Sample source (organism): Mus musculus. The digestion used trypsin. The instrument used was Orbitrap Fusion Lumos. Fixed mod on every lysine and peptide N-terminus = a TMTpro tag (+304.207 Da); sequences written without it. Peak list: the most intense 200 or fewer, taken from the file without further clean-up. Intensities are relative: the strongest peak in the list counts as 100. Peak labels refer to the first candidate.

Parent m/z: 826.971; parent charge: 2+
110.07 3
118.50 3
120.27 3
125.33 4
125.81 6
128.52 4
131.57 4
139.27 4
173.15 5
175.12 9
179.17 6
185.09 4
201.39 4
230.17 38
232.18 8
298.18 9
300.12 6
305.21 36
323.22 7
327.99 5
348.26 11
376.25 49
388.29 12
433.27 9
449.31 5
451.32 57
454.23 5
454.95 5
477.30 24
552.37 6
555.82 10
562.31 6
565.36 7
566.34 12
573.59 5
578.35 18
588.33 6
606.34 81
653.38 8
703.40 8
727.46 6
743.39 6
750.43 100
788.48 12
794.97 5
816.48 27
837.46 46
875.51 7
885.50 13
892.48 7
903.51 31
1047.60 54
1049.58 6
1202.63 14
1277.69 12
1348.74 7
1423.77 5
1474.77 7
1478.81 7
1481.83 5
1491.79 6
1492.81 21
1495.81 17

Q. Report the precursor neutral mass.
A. 1651.927 Da, from (m/z − 1.00728) × 2.

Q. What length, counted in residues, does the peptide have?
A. Length: 10 residues.

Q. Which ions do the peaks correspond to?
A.
m/z 451.32: y1 +K
m/z 566.34: y2 +D
m/z 653.38: y3 +S
m/z 750.43: y4 +P
m/z 837.46: y5 +S
m/z 1047.60: y7 +PL
m/z 1277.69: y9 +TE
m/z 376.25: b1 +A
m/z 477.30: b2 +T
m/z 606.34: b3 +E
m/z 703.40: b4 +P
m/z 816.48: b5 +L
m/z 903.51: b6 +S
m/z 1202.63: b9 +PSD
m/z 588.33: b3-H2O
m/z 885.50: b6-H2O
m/z 348.26: a1
m/z 449.31: a2
m/z 578.35: a3
m/z 788.48: a5
m/z 875.51: a6
m/z 185.09: SP internal
m/z 298.18: PLS internal
m/z 305.21: intact tag

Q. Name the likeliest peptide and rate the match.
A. ATEPLSPSDK
Match confidence: 99%

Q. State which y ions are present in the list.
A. y1, y2, y3, y4, y5, y7 and y9.

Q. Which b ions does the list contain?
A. b1, b2, b3, b4, b5, b6 and b9.